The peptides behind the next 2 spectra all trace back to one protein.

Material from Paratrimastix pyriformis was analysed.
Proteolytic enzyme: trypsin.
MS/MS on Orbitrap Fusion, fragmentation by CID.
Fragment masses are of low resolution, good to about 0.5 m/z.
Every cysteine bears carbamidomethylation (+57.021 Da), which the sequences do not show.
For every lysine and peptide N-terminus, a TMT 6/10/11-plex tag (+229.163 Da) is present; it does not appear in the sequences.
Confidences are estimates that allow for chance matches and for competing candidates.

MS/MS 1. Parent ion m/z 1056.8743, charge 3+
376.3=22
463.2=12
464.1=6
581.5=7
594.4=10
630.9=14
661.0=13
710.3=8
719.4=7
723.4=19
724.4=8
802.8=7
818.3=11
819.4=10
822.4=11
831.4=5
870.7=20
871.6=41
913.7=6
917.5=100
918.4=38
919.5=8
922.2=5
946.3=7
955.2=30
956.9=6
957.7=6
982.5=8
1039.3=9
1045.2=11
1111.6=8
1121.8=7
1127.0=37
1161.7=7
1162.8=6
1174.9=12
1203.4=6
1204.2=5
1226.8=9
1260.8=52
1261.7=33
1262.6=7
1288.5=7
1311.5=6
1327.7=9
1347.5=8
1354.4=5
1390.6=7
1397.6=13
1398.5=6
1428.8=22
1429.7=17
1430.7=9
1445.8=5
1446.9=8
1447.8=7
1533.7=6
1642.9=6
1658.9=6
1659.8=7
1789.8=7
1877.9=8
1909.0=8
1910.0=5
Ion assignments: y1 +K at 376.3 | y2 +S at 463.2 | y3 +M at 594.4 | y4 +E at 723.4 | y5 +V at 822.4 | y6 +C at 982.5 | y7 +E at 1111.6 | y8 +D at 1226.8 | y9 +T at 1327.7 | y10 +T at 1428.8 | y15 at 1909.0 | y15^2+ at 955.2 | y18^2+ +PFV at 1127.0 | b5 at 719.4 | b6 +V at 818.3 | b7 +V at 917.5 | b9 +PF at 1161.7 | b10 +V at 1260.8 | b10^2+ at 630.9 | b15^2+ at 870.7 | b24^2+ at 1397.6 | y4 M+1 at 724.4 | b7 M+1 at 918.4 | b9 M+1 at 1162.8 | b10 M+1 at 1261.7 | y10 M+1 at 1429.7 | y15 M+1 at 1910.0
Peptide candidates:
* M(ox)GAVDVVPFVPVANVTTDECVEMSK (prob. 99%)

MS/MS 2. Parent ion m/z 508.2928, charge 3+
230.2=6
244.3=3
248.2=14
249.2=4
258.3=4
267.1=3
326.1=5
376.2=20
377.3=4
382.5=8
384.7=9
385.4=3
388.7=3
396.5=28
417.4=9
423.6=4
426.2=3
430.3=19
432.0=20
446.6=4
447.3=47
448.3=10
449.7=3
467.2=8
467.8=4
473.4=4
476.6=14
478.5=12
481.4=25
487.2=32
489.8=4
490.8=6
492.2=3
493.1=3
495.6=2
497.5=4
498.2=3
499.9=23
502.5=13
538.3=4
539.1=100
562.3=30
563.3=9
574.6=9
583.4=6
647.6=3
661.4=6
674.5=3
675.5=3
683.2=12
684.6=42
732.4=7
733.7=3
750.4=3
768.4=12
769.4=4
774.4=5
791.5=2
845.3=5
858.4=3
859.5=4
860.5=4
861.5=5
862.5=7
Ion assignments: y1 +K at 376.2 | y2 +A at 447.3 | y3 +D at 562.3 | y4 +V at 661.4 | y5 +A at 732.4 | y6 +E at 861.5 | b4 at 791.5 | b4^2+ at 396.5 | b5 +A at 862.5 | b5^2+ at 432.0 | b6^2+ +V at 481.4 | b7^2+ +D at 539.1 | b8^2+ +A at 574.6 | y2-NH3 at 430.3 | a2 at 487.2 | precursor-H2O^3+ at 502.5 | y1 M+1 at 377.3 | y2 M+1 at 448.3 | y3 M+1 at 563.3
Peptide candidates:
* REFEAVDAK (prob. 99%)

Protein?
Formimidoyltransferase-cyclodeaminase (PAPYR_10839, A0ABQ8U6W1).

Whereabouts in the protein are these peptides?
MGAVDVVPFVPVANVTTDECVEMSK (85-109), REFEAVDAK (379-387).

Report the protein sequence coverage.
34 of 540 residues, which is 6%.